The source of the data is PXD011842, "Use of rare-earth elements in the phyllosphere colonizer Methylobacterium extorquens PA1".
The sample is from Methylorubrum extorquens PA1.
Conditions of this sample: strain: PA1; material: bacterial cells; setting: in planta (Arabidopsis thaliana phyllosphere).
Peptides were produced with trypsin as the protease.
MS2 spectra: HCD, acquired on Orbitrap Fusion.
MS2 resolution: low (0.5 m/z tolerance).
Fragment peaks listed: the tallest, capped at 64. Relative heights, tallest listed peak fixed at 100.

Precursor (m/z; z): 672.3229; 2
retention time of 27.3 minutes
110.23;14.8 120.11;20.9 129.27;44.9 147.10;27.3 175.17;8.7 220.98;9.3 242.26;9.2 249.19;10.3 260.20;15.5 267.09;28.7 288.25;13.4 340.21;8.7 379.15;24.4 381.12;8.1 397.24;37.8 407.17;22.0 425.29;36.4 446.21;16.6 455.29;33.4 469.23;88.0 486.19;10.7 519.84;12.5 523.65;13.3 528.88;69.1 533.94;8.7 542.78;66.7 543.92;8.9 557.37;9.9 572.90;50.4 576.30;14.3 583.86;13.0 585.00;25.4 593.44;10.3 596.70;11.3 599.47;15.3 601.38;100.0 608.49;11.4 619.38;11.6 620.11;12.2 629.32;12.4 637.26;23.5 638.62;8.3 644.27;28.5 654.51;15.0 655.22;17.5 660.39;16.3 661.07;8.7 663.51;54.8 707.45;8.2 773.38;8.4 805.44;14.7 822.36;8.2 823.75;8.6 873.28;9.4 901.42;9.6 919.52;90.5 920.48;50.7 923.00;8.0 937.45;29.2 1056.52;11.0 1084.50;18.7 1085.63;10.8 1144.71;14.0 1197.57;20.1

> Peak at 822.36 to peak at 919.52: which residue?
That is a gap of 97.16, so it matches proline (P) (residue mass 97.05).

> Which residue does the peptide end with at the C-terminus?
Lysine, K.

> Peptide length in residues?
It contains 11 residues.

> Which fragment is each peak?
y1 147.10, y5 707.45, y6 822.36, y7 919.52, y8 1056.52, y8^2 528.88, y9^2 593.44, b3 288.25, b4 425.29, b6 637.26, b8 937.45, b8^2 469.23, b9 1084.50, b9^2 542.78, b10 1197.57, b10^2 599.47, y1-H2O 129.27, y2-H2O 242.26, y6-NH3 805.44, b4-H2O 407.17, b6-H2O 619.38, a4 397.24, y2 or a3 260.20, prec-H2O^2 663.51, immonium H 110.23, immonium F 120.11, y7 isotope 920.48, b9 isotope 1085.63

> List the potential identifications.
GTEHPDYHFIK
Estimated confidence: almost certain
Also possible: none close

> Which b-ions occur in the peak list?
b3, b4, b6, b8, b9 and b10.

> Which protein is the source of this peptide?
50S ribosomal protein L31 (rpmE, A0A1S1P7M3), residues 11 to 21.